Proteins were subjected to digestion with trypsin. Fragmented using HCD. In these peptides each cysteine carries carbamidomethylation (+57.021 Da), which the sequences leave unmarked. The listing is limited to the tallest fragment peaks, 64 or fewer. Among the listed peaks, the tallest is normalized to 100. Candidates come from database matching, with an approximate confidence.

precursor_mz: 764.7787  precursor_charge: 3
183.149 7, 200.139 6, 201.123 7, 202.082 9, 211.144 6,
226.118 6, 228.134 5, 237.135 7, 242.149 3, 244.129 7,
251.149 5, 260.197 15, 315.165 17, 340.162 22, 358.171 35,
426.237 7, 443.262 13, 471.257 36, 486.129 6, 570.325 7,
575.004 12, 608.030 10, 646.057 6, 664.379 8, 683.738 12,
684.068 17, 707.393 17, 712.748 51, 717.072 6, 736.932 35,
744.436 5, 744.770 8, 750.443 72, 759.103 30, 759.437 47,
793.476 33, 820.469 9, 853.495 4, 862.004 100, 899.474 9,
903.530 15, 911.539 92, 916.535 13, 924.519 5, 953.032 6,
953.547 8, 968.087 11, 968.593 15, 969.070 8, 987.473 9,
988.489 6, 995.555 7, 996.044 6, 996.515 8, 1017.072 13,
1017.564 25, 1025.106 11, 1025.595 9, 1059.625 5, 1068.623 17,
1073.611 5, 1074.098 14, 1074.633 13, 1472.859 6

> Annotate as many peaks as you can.
260.197 (y2), 903.530 (y8), 1059.625 (y9), 1472.859 (y13), 736.932 (y13^2+), 793.476 (y14^2+), 862.004 (y15^2+), 911.539 (y16^2+), 968.087 (y17^2+), 1025.106 (y18^2+), 683.738 (y18^3+), 1068.623 (y19^2+), 712.748 (y19^3+), 244.129 (b2), 358.171 (b3), 471.257 (b4), 570.325 (b5), 820.469 (b7), 953.032 (b17^2+), 1017.072 (b18^2+), 1073.611 (b19^2+), 443.262 (y8-H2O^2+), 853.495 (y15-NH3^2+), 226.118 (b2-H2O), 340.162 (b3-H2O), 759.103 (precursor-NH3^3+), 200.139 (internal NI-CO), 201.123 (internal IS), 202.082 (internal SN), 228.134 (internal NI), 237.135 (internal VH), 242.149 (internal QL), 251.149 (internal HI), 315.165 (internal SNI), 684.068 (y18^3+ iso1), 759.437 (precursor-NH3^3+ iso1), 968.593 (y17^2+ iso1)

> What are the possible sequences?
[+43.0058]-ISNIVHISNLVRPFTLGQLK
Assignment confidence: firm, 99%